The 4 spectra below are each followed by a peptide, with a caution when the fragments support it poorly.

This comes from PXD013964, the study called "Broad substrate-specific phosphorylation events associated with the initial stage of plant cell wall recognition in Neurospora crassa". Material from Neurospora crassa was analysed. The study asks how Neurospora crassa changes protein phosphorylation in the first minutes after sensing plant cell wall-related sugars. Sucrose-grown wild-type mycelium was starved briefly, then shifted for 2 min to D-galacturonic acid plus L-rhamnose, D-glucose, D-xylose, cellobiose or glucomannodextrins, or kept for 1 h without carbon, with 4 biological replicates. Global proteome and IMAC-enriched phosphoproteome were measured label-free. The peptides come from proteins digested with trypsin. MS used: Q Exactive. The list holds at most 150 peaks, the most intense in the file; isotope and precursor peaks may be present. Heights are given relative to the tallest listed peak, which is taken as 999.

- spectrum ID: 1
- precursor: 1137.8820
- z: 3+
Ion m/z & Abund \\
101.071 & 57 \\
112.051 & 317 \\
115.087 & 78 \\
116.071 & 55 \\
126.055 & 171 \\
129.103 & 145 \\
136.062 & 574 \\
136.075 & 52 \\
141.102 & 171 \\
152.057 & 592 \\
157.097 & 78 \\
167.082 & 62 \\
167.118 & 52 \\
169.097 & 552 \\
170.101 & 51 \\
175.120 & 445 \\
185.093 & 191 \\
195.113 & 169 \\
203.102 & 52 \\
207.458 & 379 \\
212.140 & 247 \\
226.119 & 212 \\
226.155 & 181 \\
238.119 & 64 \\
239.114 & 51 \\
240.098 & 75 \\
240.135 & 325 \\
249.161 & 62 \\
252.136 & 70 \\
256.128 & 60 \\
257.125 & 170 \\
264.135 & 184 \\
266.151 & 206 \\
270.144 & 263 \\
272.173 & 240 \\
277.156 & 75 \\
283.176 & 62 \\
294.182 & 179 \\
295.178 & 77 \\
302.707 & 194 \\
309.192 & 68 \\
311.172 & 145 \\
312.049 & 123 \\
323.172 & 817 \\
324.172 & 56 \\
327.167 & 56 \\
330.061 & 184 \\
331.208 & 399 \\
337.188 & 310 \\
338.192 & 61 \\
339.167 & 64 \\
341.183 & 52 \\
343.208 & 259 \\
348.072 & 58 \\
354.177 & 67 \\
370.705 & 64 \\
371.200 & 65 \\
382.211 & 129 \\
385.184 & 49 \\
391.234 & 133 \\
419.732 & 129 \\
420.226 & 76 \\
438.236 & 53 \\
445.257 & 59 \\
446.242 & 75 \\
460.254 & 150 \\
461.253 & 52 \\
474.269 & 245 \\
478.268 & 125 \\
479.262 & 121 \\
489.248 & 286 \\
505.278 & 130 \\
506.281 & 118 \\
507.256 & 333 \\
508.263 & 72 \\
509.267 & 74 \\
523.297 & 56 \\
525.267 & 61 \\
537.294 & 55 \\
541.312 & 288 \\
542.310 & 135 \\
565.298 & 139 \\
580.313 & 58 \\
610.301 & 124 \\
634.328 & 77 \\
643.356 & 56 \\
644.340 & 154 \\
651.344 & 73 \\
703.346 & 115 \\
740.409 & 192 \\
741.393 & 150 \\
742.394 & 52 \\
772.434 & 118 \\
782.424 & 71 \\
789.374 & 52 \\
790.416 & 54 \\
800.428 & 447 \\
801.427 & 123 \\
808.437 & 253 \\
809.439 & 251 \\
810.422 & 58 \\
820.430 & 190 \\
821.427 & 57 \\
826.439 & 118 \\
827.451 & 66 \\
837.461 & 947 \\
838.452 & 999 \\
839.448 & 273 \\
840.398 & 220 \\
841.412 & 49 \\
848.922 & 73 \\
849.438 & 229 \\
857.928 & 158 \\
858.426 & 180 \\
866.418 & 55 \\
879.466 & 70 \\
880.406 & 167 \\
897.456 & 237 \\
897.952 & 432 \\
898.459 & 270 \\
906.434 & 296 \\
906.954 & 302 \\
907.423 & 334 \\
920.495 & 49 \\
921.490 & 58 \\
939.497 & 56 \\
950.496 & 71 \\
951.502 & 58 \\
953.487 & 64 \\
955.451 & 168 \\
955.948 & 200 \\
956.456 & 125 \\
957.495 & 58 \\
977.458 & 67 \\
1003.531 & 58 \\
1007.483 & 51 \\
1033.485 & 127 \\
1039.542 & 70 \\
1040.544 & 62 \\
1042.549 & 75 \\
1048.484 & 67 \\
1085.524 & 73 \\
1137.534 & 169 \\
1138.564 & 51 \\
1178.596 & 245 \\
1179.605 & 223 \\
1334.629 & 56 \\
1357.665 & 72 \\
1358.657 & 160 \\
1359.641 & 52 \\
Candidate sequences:
#1 ELPPQPSPPVPQQQQQQQQQT[Phospho]TPPPTN[Deamidated]GVR | 0.65
Precursor neutral mass: 3410.624 Da
Peak annotations:
| m/z | ion |
|---|---|
| 101.071 | immonium Q |
| 175.120 | y1+ |
| 331.208 | y3+ |
| 371.200 | y7++ |
| 419.732 | y8++ |
| 446.242 | y4+ |
| 565.298 | b5+ |
| 644.340 | y6+ |
| 741.393 | y7+ |
| 742.394 | y7+ isotope |
| 820.430 | y8-H2O+ |
| 821.427 | y8-H2O+ isotope |
| 838.452 | y8+ |
| 839.448 | y8+ isotope |
| 921.490 | y9-H2O+ |
| 939.497 | y9+ |
| 1042.549 | b10+ |

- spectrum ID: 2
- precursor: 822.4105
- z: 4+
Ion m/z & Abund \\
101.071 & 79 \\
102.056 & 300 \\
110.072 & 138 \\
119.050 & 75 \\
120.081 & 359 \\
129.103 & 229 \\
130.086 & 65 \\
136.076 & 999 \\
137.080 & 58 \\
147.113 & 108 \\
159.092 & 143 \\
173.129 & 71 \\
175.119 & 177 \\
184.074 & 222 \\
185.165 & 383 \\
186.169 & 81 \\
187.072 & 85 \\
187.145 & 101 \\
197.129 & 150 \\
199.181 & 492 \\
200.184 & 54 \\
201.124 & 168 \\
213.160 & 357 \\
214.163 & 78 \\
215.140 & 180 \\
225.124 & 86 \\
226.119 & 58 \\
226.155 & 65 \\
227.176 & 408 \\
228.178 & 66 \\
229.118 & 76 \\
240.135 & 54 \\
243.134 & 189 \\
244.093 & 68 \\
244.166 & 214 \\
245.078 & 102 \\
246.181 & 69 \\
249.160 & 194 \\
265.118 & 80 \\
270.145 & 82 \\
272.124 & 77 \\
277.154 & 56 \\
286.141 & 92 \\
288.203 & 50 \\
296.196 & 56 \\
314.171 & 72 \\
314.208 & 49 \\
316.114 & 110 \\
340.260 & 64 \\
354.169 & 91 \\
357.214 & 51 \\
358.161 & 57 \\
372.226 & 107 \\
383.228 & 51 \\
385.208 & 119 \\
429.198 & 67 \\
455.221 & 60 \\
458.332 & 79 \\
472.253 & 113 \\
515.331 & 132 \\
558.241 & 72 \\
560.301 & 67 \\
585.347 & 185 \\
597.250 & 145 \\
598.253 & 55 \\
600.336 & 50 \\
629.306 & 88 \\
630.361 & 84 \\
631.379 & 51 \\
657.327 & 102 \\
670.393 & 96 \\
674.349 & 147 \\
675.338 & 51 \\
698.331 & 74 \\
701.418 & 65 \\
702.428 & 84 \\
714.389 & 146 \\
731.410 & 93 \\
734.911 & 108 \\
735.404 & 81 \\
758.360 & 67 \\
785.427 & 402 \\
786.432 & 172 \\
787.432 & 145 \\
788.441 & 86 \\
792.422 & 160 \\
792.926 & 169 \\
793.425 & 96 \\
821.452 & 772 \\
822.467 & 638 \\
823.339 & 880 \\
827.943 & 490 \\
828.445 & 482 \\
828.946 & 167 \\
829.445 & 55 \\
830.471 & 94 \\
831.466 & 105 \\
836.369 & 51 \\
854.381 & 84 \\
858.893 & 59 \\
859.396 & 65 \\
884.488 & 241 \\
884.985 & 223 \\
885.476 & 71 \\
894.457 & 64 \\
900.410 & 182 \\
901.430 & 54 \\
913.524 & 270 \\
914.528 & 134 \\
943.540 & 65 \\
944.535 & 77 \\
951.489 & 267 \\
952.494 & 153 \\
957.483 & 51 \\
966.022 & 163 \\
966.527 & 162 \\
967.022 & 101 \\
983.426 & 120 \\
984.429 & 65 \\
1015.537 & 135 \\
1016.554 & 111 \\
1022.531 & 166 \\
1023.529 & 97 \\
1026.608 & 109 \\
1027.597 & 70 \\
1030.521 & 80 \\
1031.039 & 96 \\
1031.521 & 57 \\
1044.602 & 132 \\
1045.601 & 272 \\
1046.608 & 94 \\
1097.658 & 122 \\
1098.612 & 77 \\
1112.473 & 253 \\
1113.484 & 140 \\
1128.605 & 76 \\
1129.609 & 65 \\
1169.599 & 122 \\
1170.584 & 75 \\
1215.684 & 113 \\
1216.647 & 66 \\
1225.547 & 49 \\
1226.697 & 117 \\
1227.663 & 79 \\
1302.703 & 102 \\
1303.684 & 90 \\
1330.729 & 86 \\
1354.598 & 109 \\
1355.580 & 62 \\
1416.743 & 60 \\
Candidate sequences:
#1 KSREPEC[Carbamidomethyl]VSLAWSADGQTLFAGYTDNIIR isolated at M+2 | 0.85
Taxon: Neurospora crassa; Precursor neutral mass: 3285.613 Da (M+2 peak); Order not shown by the fragments: K1-E6, C7-A11, W12-D15, G16-L19, N26-I27
Peak annotations:
| m/z | ion |
|---|---|
| 101.071 | immonium Q |
| 102.056 | immonium E |
| 120.081 | immonium F |
| 136.076 | immonium Y |
| 137.080 | immonium Y isotope |
| 159.092 | immonium W |
| 175.119 | y1+ |
| 243.134 | b6+++ |
| 244.093 | int(ADG) |
| 288.203 | y2+ |
| 515.331 | y4+ |
| 629.306 | b11++ |
| 630.361 | y5+ |
| 714.389 | y6-NH3+ |
| 731.410 | y6+ |
| 858.893 | b15++ |
| 859.396 | b15++ isotope |
| 894.457 | y7+ |
| 951.489 | y8+ |
| 952.494 | y8+ isotope |
| 1022.531 | y9+ |
| 1023.529 | y9+ isotope |
| 1169.599 | y10+ |

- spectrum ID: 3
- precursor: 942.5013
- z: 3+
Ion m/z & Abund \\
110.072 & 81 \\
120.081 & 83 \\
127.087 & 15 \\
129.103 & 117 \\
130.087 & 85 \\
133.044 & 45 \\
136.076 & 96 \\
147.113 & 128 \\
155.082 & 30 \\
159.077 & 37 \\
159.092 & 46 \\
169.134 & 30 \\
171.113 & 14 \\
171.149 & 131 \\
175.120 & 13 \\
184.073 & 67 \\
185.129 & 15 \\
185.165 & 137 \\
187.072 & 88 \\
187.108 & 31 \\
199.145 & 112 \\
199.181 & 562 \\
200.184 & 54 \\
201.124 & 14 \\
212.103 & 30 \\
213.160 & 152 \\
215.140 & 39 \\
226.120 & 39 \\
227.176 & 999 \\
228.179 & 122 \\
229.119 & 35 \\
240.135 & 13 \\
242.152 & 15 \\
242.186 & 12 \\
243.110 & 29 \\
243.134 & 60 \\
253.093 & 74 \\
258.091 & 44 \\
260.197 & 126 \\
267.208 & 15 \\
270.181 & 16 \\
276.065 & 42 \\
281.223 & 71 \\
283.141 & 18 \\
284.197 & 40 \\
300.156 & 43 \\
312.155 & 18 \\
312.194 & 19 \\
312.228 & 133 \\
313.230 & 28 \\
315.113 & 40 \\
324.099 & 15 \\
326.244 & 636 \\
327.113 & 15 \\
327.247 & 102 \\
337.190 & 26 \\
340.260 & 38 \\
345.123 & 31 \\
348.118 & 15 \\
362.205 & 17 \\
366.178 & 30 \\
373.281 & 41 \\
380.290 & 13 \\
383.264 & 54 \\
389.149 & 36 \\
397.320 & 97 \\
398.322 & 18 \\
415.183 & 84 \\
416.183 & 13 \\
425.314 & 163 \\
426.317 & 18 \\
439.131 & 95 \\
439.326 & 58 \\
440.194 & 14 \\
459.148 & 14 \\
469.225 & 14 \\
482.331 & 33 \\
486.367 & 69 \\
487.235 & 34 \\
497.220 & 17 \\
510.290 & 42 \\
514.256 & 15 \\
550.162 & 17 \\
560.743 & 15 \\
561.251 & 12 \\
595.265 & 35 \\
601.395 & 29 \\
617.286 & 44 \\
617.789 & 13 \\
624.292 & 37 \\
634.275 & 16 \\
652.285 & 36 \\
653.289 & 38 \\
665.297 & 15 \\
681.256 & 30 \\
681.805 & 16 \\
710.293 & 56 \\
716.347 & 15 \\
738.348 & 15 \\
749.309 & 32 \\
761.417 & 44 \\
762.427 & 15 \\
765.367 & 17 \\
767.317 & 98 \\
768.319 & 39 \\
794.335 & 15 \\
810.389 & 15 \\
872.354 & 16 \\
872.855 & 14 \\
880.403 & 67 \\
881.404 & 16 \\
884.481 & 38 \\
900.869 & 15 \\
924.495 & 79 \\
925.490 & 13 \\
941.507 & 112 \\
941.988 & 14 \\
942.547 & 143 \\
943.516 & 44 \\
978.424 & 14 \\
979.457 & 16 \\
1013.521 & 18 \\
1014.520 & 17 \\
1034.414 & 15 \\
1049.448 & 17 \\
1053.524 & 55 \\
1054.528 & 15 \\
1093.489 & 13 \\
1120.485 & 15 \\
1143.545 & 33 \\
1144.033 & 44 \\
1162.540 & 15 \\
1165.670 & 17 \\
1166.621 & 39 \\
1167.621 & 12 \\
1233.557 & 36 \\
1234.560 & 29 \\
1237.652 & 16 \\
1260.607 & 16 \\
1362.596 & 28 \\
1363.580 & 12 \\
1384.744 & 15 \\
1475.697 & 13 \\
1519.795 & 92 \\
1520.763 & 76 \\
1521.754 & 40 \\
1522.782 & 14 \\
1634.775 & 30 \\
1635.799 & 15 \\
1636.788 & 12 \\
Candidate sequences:
#1 LLVVIGPC[Carbamidomethyl]SIHDPNAALEYC[Carbamidomethyl]DLLLK isolated at M+2 | 0.90
#2 LLVVIGPC[Carbamidomethyl]SIHDPN[Deamidated]AALEYC[Carbamidomethyl]DLLLK isolated at M+1 | 0.10
Taxon: Neurospora crassa; Precursor neutral mass: 2824.482 Da (M+2 peak); Order not shown by the fragments: G6-D12, P13-A15
Peak annotations (first sequence):
| m/z | ion |
|---|---|
| 110.072 | immonium H |
| 127.087 | int(GP-CO) |
| 129.103 | y1-H2O+ |
| 130.087 | y1-NH3+ |
| 133.044 | immonium C(cam) |
| 136.076 | immonium Y |
| 147.113 | y1+ |
| 155.082 | int(GP) |
| 171.113 | int(IG) |
| 171.149 | int(VV-CO) |
| 185.129 | int(AL) |
| 185.165 | int(LV-CO) |
| 199.145 | int(VV) |
| 199.181 | a2+ |
| 200.184 | a2+ isotope |
| 201.124 | int(SI) |
| 212.103 | int(PN) |
| 213.160 | int(LV) |
| 215.140 | int(LE-CO) |
| 227.176 | b2+ |
| 228.179 | b2+ isotope |
| 229.119 | int(DL) |
| 242.186 | y2-H2O+ |
| 243.134 | int(LE) |
| 253.093 | int(HD) |
| 258.091 | int(PC[Carbamidomethyl]) |
| 260.197 | y2+ |
| 270.181 | int(VIG) |
| 276.065 | int(C[Carbamidomethyl]D) |
| 283.141 | int(PNA) |
| 312.228 | int(LVV) |
| 313.230 | int(LVV) isotope |
| 315.113 | int(GPC[Carbamidomethyl]) |
| 324.099 | int(YC[Carbamidomethyl]) |
| 326.244 | b3+ |
| 327.113 | int(PC[Carbamidomethyl]S-H2O) |
| 327.247 | b3+ isotope |
| 340.260 | int(LLL) |
| 345.123 | int(PC[Carbamidomethyl]S) |
| 366.178 | int(IHD) |
| 373.281 | y3+ |
| 389.149 | int(C[Carbamidomethyl]DL) |
| 397.320 | a4+ |
| 398.322 | a4+ isotope |
| 425.314 | b4+ |
| 426.317 | b4+ isotope |
| 439.131 | int(YC[Carbamidomethyl]D) |
| 486.367 | y4+ |
| 595.265 | int(PC[Carbamidomethyl]SIH) |
| 601.395 | y5+ |
| 710.293 | int(PC[Carbamidomethyl]SIHD) |
| 761.417 | y6+ |
| 762.427 | y6+ isotope |
| 924.495 | y7+ |
| 925.490 | y7+ isotope |
| 1053.524 | y8+ |
| 1054.528 | y8+ isotope |
| 1143.545 | y20++ |
| 1166.621 | y9+ |
| 1167.621 | y9+ isotope |
| 1237.652 | y10+ |
| 1519.795 | y13+ |

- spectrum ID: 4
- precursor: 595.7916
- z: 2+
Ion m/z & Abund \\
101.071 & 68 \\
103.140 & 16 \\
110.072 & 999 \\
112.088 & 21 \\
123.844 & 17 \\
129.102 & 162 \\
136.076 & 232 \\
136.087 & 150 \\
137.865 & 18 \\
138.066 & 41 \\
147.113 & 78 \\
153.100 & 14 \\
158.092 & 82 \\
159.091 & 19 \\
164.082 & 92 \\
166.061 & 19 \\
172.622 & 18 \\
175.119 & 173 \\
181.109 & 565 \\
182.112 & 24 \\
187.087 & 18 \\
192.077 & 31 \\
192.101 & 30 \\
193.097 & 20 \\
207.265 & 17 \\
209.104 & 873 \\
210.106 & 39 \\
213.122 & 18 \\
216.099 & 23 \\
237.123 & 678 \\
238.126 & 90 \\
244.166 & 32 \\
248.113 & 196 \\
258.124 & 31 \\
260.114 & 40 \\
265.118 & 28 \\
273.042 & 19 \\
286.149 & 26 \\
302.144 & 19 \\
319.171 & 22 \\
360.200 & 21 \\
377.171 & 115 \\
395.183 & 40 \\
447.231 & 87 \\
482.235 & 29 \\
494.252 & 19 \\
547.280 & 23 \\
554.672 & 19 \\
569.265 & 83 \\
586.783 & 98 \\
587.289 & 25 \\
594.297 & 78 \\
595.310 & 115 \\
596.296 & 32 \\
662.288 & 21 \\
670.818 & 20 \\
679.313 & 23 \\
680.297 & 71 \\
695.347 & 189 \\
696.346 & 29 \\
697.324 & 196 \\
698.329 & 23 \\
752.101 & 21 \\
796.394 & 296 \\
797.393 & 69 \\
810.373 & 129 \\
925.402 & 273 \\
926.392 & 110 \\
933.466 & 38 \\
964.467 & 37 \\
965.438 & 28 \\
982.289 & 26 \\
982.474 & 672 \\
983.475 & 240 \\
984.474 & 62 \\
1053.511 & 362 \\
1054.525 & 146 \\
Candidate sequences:
#1 HAWVQSYGSR | 0.99
Taxon: Neurospora crassa; Precursor neutral mass: 1189.569 Da; Order not shown by the fragments: G8-S9
Peak annotations:
| m/z | ion |
|---|---|
| 101.071 | immonium Q |
| 110.072 | immonium H |
| 112.088 | immonium R-NH3 |
| 136.076 | immonium Y |
| 158.092 | y1-NH3+ |
| 159.091 | immonium W |
| 175.119 | y1+ |
| 181.109 | a2+ |
| 182.112 | a2+ isotope |
| 209.104 | b2+ |
| 210.106 | b2+ isotope |
| 216.099 | int(QS) |
| 258.124 | int(AW) |
| 302.144 | y3-NH3+ |
| 319.171 | y3+ |
| 377.171 | b3-H2O+ |
| 395.183 | b3+ |
| 482.235 | y4+ |
| 494.252 | b4+ |
| 569.265 | y5+ |
| 586.783 | prec-H2O++ |
| 587.289 | prec-H2O++ isotope |
| 679.313 | y6-H2O+ |
| 680.297 | y6-NH3+ |
| 697.324 | y6+ |
| 698.329 | y6+ isotope |
| 796.394 | y7+ |
| 797.393 | y7+ isotope |
| 964.467 | y8-H2O+ |
| 965.438 | y8-NH3+ |
| 982.474 | y8+ |
| 983.475 | y8+ isotope |
| 984.474 | y8+ 2nd isotope |
| 1053.511 | y9+ |